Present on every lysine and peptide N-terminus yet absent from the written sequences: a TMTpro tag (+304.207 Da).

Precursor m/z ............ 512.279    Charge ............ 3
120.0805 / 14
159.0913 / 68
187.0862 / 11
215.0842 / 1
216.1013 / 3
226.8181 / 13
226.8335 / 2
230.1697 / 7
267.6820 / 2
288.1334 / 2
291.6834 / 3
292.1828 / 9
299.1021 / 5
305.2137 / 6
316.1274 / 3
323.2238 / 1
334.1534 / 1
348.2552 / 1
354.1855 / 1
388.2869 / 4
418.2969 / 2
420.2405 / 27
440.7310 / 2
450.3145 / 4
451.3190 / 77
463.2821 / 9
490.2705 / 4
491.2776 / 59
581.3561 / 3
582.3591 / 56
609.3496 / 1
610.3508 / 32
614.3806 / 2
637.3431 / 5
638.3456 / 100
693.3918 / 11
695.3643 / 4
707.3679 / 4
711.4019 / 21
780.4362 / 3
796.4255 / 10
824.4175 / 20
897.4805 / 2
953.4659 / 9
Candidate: DAFWEMK, near certain, 99%
PTMs: only the fixed ones
Formula: C59[13C]14H109N11[15N]4O18S
Monoisotopic mass: 1533.8147 Da
Matched intensity: 85%
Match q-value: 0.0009
Observed mass: 1533.815 Da
Residues the ladder does not order: none
What each peak is:
  451.3190 y1 +K
  582.3591 y2 +M
  291.6834 y2++
  711.4019 y3 +E
  897.4805 y4 +W
  420.2405 b1 +D
  491.2776 b2 +A
  638.3456 b3 +F
  824.4175 b4 +W
  953.4659 b5 +E
  693.3918 y3-H2O
  440.7310 y4-NH3++
  463.2821 a2
  610.3508 a3
  796.4255 a4
  288.1334 internal-WE-CO
  316.1274 internal-WE
  334.1534 internal-FW
  120.0805 imm F
  159.0913 imm W
  305.2137 intact tag

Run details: Cleavage enzyme: trypsin. The measurements were made on Orbitrap Fusion Lumos.